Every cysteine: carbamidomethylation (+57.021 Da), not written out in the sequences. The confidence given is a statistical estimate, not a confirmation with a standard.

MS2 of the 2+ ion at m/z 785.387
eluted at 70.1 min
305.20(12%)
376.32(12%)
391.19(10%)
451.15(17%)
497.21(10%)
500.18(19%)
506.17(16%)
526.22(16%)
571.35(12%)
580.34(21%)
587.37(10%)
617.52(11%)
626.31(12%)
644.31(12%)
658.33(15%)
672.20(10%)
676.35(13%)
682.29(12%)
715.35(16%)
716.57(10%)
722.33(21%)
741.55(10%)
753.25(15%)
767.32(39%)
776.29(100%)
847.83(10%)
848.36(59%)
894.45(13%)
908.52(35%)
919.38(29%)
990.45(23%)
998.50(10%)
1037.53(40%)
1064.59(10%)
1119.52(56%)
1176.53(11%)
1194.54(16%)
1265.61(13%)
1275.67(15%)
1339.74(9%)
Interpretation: STTGSVEGAYQIATGK (confidence 0.90)
Modified residues: none | Calculated mass: 1568.7682 Da | Matched intensity: 38% | Backbone bonds with an ion: 4 of 15 | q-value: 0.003 | Termini: one end was not made by the enzyme
Marked peaks:
m/z 305.20: y3 +TGK
m/z 376.32: y4 +A
m/z 908.52: y9
m/z 1037.53: y10 +E
m/z 1194.54: b12
m/z 1265.61: b13 +A
m/z 1119.52: y11-NH3
m/z 644.31: b7-H2O
m/z 1176.53: b12-H2O
m/z 776.29: p-H2O^2

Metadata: Sample organism: Prymnesium parvum. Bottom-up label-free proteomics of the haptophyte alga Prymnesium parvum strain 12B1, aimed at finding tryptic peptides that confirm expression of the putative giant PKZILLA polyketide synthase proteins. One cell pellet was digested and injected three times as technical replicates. Conditions of this sample: strain: 12B1; material: lyophilized cell pellet; extract: tryptic peptides (urea/SDS lysate). The digest was prepared with trypsin. The instrument was Orbitrap Fusion, and the fragmentation method was CID. Low-resolution MS/MS; allow 0.5 m/z on fragment masses.